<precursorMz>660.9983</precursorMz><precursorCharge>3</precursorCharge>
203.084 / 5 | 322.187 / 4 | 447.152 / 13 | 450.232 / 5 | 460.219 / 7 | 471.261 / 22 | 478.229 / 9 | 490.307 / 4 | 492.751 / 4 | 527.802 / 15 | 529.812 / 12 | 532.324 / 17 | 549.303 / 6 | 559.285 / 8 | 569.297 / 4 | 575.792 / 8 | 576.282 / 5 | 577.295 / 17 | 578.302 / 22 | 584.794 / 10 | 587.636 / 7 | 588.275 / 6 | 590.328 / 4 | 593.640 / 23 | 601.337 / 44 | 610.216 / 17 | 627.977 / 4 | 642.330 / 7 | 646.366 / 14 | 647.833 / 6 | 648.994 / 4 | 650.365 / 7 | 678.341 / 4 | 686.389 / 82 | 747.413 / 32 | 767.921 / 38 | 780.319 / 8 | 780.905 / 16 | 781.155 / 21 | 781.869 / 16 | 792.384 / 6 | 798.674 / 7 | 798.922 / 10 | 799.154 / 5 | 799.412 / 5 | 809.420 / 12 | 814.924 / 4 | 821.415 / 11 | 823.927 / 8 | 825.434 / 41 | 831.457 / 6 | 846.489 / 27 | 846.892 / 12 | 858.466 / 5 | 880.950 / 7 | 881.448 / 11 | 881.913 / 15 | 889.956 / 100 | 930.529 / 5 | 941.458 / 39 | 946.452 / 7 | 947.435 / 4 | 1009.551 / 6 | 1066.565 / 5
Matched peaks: y8++ (471.261); y9++ +I (527.802); y10++ +F (601.337); y12++ +GL (686.389); y13++ +Y (767.921); y14++ +D (825.434); y15++ +Q(+0.98) (889.956); y15+++ (593.640); y16++ +C (941.458); y16+++ (627.977); b2 +VC (203.084); b4 +Q(+0.98)D (447.152); b5 +Y (610.216); b7 +GL (780.319); y15-H2O++ (880.950); y15-NH3++ (881.448)
Sequences that fit:
1. VCQ(+0.98)DYGLFIPEANINKR - high
Modifications: deamidation on Q3 | Chemical formula: C88H137N23O27S | Calculated monoisotopic mass: 1979.9775 Da | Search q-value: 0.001 | Observed mass: 1979.973 Da | Order not fixed by the main ion series: G6-L7, P10-R17

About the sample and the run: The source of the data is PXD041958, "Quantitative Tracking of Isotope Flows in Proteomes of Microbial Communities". The study develops a proteomic stable isotope probing method that identifies and quantifies 15N incorporation into thousands of proteins from microbial community samples. It was validated with acid mine drainage biofilm standards of known 15N enrichment and then used to follow 15N flow from established into regrowing biofilms over time. These runs are repeat injections of one dynamic SIP sample at the first time point. The peptides come from proteins digested with trypsin. Instrument used: LTQ Orbitrap Velos. Fragmentation used: CID.